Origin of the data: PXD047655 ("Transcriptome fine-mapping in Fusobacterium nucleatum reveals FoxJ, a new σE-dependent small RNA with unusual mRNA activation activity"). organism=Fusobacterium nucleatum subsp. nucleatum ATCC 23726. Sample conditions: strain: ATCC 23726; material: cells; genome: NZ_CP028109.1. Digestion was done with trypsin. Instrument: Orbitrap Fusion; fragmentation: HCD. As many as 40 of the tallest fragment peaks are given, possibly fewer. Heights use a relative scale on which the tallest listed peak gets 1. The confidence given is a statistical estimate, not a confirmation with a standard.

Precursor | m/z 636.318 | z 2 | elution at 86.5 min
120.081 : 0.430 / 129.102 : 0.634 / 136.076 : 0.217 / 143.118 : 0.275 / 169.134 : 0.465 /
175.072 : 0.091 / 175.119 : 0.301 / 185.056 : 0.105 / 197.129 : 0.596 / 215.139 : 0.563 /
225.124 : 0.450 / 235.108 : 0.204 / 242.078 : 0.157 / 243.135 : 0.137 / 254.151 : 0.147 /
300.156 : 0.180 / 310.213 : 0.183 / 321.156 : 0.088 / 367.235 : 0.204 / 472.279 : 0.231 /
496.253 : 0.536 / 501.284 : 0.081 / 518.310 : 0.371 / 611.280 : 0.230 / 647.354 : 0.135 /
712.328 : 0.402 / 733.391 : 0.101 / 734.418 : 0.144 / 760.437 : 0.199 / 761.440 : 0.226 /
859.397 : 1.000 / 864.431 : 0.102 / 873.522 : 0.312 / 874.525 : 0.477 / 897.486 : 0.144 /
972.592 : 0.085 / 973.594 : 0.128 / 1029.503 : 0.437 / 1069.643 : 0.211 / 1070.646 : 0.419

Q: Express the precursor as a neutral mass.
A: The value is 1270.621 Da, the product of (m/z − 1.00728) and 2.

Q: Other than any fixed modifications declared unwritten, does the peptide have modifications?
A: Negative.

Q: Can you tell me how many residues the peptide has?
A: 11 residues.

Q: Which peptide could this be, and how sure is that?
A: ELGIFTDSAYR (high)

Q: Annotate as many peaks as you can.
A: 175.12 (y1) | 496.25 (y4) | 611.28 (y5) | 712.33 (y6) | 859.40 (y7) | 1029.50 (y9) | 243.14 (b2) | 300.16 (b3) | 321.16 (y2-NH3) | 225.12 (b2-H2O) | 215.14 (a2) | 235.11 (int. AY) | 120.08 (imm(F)) | 136.08 (imm(Y))

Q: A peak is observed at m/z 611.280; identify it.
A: The ion y5 gives the peak at m/z 611.280; it corresponds to the last 5 residues (DSAYR), charge 1+.

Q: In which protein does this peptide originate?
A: Phenylalanine--tRNA ligase beta subunit (pheT, Q8RHB5), residues 350 to 360.

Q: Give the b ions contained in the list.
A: b2 and b3.